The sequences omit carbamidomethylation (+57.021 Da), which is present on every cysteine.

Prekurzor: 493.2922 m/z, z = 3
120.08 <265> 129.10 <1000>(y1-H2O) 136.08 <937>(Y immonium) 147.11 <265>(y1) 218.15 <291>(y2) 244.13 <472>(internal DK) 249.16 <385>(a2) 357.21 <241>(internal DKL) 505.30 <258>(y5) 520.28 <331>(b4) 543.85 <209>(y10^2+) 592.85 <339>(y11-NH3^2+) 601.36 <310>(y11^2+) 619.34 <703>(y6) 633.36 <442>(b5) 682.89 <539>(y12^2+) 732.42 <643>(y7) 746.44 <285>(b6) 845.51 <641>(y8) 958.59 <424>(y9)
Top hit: IYDKLLINSSLAK (very high)
Modifications: none | Formula: C68H116N16O20 | Calculated mass: 1476.8552 Da | Backbone bonds with an ion: 10 of 12 | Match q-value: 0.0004 | Precursor neutral mass: 1476.855 Da

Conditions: Recorded for this sample: material: biological traces on historical clothing; extract: SDS-PAGE single band, trypsin digest. Proteins were digested with trypsin. Note that the instrument was Orbitrap Astral.